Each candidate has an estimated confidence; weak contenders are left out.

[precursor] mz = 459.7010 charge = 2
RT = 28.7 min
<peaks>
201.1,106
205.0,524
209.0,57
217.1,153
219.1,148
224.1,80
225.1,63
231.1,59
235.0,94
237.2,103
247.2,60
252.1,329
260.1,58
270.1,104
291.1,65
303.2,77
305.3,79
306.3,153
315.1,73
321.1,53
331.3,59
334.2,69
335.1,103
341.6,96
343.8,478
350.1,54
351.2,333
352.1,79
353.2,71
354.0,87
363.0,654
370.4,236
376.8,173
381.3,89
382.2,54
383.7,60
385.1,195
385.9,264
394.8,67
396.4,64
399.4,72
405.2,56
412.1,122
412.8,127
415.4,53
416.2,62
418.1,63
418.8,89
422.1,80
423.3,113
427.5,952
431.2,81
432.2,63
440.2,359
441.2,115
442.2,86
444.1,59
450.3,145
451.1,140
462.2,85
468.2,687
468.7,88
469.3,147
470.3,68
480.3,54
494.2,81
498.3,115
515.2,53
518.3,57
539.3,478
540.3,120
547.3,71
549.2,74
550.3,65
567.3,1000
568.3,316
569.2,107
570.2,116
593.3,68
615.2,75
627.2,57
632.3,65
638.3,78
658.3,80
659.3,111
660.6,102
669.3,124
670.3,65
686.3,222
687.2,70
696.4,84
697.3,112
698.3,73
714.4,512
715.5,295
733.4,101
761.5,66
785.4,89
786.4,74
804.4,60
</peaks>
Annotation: {"205.0": "y2", "217.1": "b2", "331.3": "b3", "468.2": "b4", "567.3": "b5", "714.4": "b6", "785.4": "b7", "570.2": "y5-H2O", "549.2": "b5-H2O", "696.4": "b6-H2O", "697.3": "b6-NH3", "303.2": "a3", "568.3": "b5 isotope", "715.5": "b6 isotope"}
Peptide call: SENHVFAD, probability 99%
Monoisotopic mass: 917.3879 Da
Mass error: -0.5 ppm
Matched intensity: 27%
Measured neutral mass: 917.387 Da

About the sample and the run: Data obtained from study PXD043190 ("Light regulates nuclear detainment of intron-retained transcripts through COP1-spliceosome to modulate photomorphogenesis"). Derived from Arabidopsis thaliana. Experimental condition: genotype: DCS6 overexpression (YFP tag); treatment: immunoprecipitation bait DCS6 (YFP tag). The proteins underwent trypsin digestion. Instrument and fragmentation method: Orbitrap Fusion, HCD. Low-resolution MS/MS; allow 0.5 m/z on fragment masses.